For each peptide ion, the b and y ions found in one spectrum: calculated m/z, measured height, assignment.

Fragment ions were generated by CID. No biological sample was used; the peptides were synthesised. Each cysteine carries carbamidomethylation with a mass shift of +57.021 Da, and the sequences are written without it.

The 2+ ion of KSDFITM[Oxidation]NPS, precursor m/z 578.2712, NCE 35
203.1026; 29 (y2) | 216.1343; 2 (b2) | 317.1456; 19 (y3) | 331.1612; 4 (b3) | 464.1810; 16 (y4) | 477.2235; 20 (b8^2+) | 478.2296; 16 (b4) | 525.7499; 29 (b9^2+)
565.2286; 70 (y5) | 591.3137; 91 (b5) | 678.3127; 12 (y6) | 692.3614; 18 (b6) | 825.3811; 5 (y7) | 839.3968; 39 (b7) | 940.4081; 1 (y8) | 953.4397; 100 (b8)

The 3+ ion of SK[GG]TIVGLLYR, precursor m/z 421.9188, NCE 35
175.1190; 5 (y1) | 226.1368; 12 (y3^2+) | 272.6581; 4 (b4^2+) | 282.6788; 18 (y4^2+) | 311.1896; 38 (y5^2+) | 322.1923; 28 (b5^2+) | 330.1772; 5 (b2) | 338.1823; 70 (y2)
350.7030; 11 (b6^2+) | 360.7238; 16 (y6^2+) | 407.2451; 80 (b7^2+) | 431.2249; 2 (b3) | 451.2664; 100 (y3) | 463.7871; 51 (b8^2+) | 467.7896; 7 (y8^2+) | 544.3090; 26 (b4)
545.3188; 16 (b9^2+) | 564.3504; 10 (y4) | 588.8586; 1 (y9^2+) | 621.3719; 54 (y5) | 643.3774; 29 (b5) | 700.3988; 21 (b6) | 720.4403; 5 (y6) | 813.4828; 15 (b7)

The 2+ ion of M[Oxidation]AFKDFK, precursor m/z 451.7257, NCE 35
147.1128; 2 (y1) | 219.0798; 2 (b2) | 294.1812; 79 (y2) | 366.1482; 2 (b3) | 409.2082; 1 (y3) | 494.2432; 2 (b4) | 537.3031; 1 (y4) | 609.2701; 100 (b5)
684.3715; 3 (y5) | 756.3385; 3 (b6)

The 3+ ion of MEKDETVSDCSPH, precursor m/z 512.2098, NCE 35
156.0768; 4 (y1) | 250.5997; 3 (y4^2+) | 253.1295; 4 (y2) | 261.0904; 5 (b2) | 308.1132; 5 (y5^2+) | 340.1616; 4 (y3) | 351.6292; 35 (y6^2+) | 367.6549; 4 (b6^2+)
401.1634; 11 (y7^2+) | 417.1891; 30 (b7^2+) | 451.6873; 7 (y8^2+) | 460.7051; 9 (b8^2+) | 500.1922; 40 (y4) | 504.2122; 3 (b4) | 573.7220; 3 (y10^2+) | 598.2339; 4 (b10^2+)
615.2191; 22 (y5) | 633.2549; 6 (b5) | 637.7695; 16 (y11^2+) | 641.7499; 1 (b11^2+) | 690.2763; 2 (b12^2+) | 702.2512; 100 (y6) | 734.3026; 16 (b6) | 801.3196; 3 (y7)
833.3710; 22 (b7) | 920.4030; 2 (b8)

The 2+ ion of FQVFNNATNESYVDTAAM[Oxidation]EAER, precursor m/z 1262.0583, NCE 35
375.2027; 5 (b3) | 504.2412; 8 (y4) | 522.2711; 3 (b4) | 636.3140; 4 (b5) | 651.2767; 13 (y5) | 722.3138; 27 (y6) | 744.3196; 2 (y13^2+) | 750.3569; 2 (b6)
793.3509; 25 (y7) | 821.3940; 6 (b7) | 887.3834; 3 (y16^2+) | 894.3986; 40 (y8) | 922.4418; 4 (b8) | 944.4049; 1 (y17^2+) | 1001.4263; 5 (y18^2+) | 1009.4255; 100 (y9)
1036.4846; 4 (b9) | 1074.9625; 16 (y19^2+) | 1108.4939; 57 (y10) | 1124.4948; 12 (y20^2+) | 1165.5272; 18 (b10) | 1188.5240; 3 (y21^2+) | 1252.5593; 2 (b11) | 1271.5573; 18 (y11)
1358.5892; 57 (y12) | 1415.6227; 10 (b12) | 1487.6318; 23 (y13) | 1514.6910; 21 (b13) | 1601.6748; 28 (y14) | 1629.7180; 13 (b14) | 1702.7224; 34 (y15) | 1730.7656; 5 (b15)
1773.7596; 17 (y16) | 1801.8027; 7 (b16) | 1872.8398; 2 (b17) | 1887.8025; 12 (y17)

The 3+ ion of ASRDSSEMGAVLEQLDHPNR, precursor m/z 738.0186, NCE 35
215.6059; 1 (b4^2+) | 262.1404; 19 (y4^2+) | 289.1619; 4 (y2) | 315.1775; 2 (b3) | 319.6539; 5 (y5^2+) | 367.1592; 5 (b7^2+) | 376.1959; 7 (y6^2+) | 386.2146; 84 (y3)
430.2045; 13 (b4) | 432.6794; 6 (b8^2+) | 440.2252; 6 (y7^2+) | 461.1902; 7 (b9^2+) | 496.7087; 33 (b10^2+) | 504.7465; 11 (y8^2+) | 517.2365; 8 (b5) | 523.2736; 100 (y4)
546.2429; 19 (b11^2+) | 561.2885; 27 (y9^2+) | 602.7850; 15 (b12^2+) | 604.2686; 13 (b6) | 610.8228; 23 (y10^2+) | 638.3005; 42 (y5) | 646.3413; 17 (y11^2+) | 667.3063; 11 (b13^2+)
674.8521; 20 (y12^2+) | 733.3111; 12 (b7) | 751.3846; 35 (y6) | 787.8776; 9 (b15^2+) | 804.8936; 6 (y14^2+) | 845.3911; 11 (b16^2+) | 848.4096; 8 (y15^2+) | 864.3516; 16 (b8)
879.4431; 46 (y7) | 891.9256; 11 (y16^2+) | 913.9205; 98 (b17^2+) | 921.3730; 13 (b9) | 949.4391; 12 (y17^2+) | 962.4469; 6 (b18^2+) | 992.4102; 82 (b10) | 1008.4857; 53 (y8)
1027.4896; 3 (y18^2+) | 1071.0056; 4 (y19^2+) | 1091.4786; 64 (b11) | 1121.5698; 38 (y9) | 1204.5626; 15 (b12) | 1220.6382; 5 (y10) | 1333.6052; 14 (b13) | 1461.6638; 3 (b14)
1574.7479; 3 (b15) | 1689.7748; 14 (b16)

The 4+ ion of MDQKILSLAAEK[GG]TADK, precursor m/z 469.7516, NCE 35
147.1128; 3 (y1) | 217.6159; 1 (y4^2+) | 226.1257; 3 (y5^3+) | 247.0747; 6 (b2) | 252.1178; 1 (b4^2+) | 262.1397; 6 (y2) | 269.1399; 1 (y6^3+) | 308.6598; 2 (b5^2+)
316.4979; 2 (y8^3+) | 333.1768; 7 (y3) | 338.6848; 10 (y5^2+) | 354.1926; 5 (y9^3+) | 365.2018; 9 (b6^2+) | 375.1333; 5 (b3) | 383.2033; 9 (y10^3+) | 403.2061; 12 (y6^2+)
408.7178; 4 (b7^2+) | 420.8980; 5 (y11^3+) | 434.2245; 21 (y4) | 438.7247; 13 (y7^2+) | 474.2433; 3 (y8^2+) | 481.5939; 2 (b12^3+) | 500.7784; 8 (b9^2+) | 501.2910; 11 (y13^3+)
503.2282; 4 (b4) | 515.2765; 4 (b13^3+) | 530.7853; 10 (y9^2+) | 536.2970; 6 (b10^2+) | 538.9555; 21 (b14^3+) | 543.9772; 27 (y14^3+) | 574.3013; 29 (y10^2+) | 577.2979; 10 (b15^3+)
582.3195; 100 (y15^3+) | 600.8183; 14 (b11^2+) | 616.3123; 9 (b5) | 630.8433; 9 (y11^2+) | 676.3624; 8 (y5) | 687.3854; 2 (y12^2+) | 721.8872; 1 (b12^2+) | 729.3964; 5 (b6)
751.4329; 3 (y13^2+) | 772.4111; 2 (b13^2+) | 805.4050; 4 (y6) | 816.4284; 3 (b7) | 876.4421; 3 (y7) | 929.5125; 2 (b8) | 947.4792; 1 (y8)

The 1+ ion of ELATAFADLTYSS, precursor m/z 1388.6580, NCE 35
633.3243; 12 (b6) | 704.3614; 15 (b7) | 756.3410; 9 (y7) | 819.3883; 39 (b8) | 903.4094; 24 (y8) | 932.4724; 82 (b9) | 974.4465; 15 (y9) | 1033.5200; 85 (b10)
1075.4943; 9 (y10) | 1146.5314; 9 (y11) | 1196.5834; 94 (b11) | 1283.6154; 100 (b12)

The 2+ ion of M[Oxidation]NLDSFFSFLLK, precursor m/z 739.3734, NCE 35
260.1969; 7 (y2) | 262.0856; 18 (b2) | 373.2809; 12 (y3) | 375.1697; 29 (b3) | 490.1966; 13 (b4) | 494.7787; 3 (y8^2+) | 520.3494; 12 (y4) | 577.2286; 9 (b5)
607.3813; 38 (y5) | 608.8342; 4 (y10^2+) | 724.2971; 12 (b6) | 754.4498; 42 (y6) | 871.3655; 9 (b7) | 901.5182; 26 (y7) | 958.3975; 3 (b8) | 988.5502; 49 (y8)
1103.5771; 100 (y9) | 1105.4659; 5 (b9) | 1216.6613; 41 (y10) | 1218.5499; 11 (b10) | 1330.7042; 5 (y11) | 1331.6340; 12 (b11)